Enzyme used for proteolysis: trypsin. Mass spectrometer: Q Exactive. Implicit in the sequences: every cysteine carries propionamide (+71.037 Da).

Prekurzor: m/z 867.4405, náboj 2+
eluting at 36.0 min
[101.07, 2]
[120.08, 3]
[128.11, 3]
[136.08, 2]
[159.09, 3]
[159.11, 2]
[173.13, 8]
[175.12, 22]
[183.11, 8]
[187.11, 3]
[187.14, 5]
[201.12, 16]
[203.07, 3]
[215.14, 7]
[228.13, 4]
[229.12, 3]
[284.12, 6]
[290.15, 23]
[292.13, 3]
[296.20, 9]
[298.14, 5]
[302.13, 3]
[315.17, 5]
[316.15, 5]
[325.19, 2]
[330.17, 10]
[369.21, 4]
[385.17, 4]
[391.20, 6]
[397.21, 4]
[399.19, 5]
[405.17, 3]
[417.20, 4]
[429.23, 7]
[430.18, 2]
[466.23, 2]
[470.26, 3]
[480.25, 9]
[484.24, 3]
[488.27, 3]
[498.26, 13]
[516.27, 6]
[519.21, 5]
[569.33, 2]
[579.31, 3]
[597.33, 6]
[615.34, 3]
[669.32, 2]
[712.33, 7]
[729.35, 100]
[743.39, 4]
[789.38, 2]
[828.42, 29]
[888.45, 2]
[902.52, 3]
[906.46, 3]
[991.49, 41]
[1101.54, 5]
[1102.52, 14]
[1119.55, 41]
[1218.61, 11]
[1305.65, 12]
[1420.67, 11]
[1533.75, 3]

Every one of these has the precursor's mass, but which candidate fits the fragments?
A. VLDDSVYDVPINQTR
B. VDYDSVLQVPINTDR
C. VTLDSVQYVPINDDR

Which one? C, VTLDSVQYVPINDDR. How many b and y ions match? 1 for A, 3 for B and 18 for C.

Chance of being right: 0.99
Peak identities: Q immonium = 101.07, Y immonium = 136.08, internal SV-28 = 159.11, a2 = 173.13, y1 = 175.12, b2-18 = 183.11, internal SV = 187.11, internal TL-28 = 187.14, b2 = 201.12, internal DS = 203.07, internal TL = 215.14, internal VQ = 228.13, internal LD = 229.12, internal DSV-18 = 284.12, y2 = 290.15, internal QY = 292.13, b3-18 = 296.20, internal LDS-18 = 298.14, internal DSV = 302.13, internal SVQ = 315.17, internal LDS = 316.15, internal PIN = 325.19, internal TLD = 330.17, internal VQY = 391.20, y3 = 405.17, b4 = 429.23, a5 = 488.27, b5-18 = 498.26, b5 = 516.27, y4 = 519.21, b6-18 = 597.33, b6 = 615.34, y6-17 = 712.33, y6 = 729.35, b7 = 743.39, y7 = 828.42, b8-18 = 888.45, b8 = 906.46, y8 = 991.49, y9-18 = 1101.54, y9-17 = 1102.52, y9 = 1119.55, y10 = 1218.61, y11 = 1305.65, y12 = 1420.67, y13 = 1533.75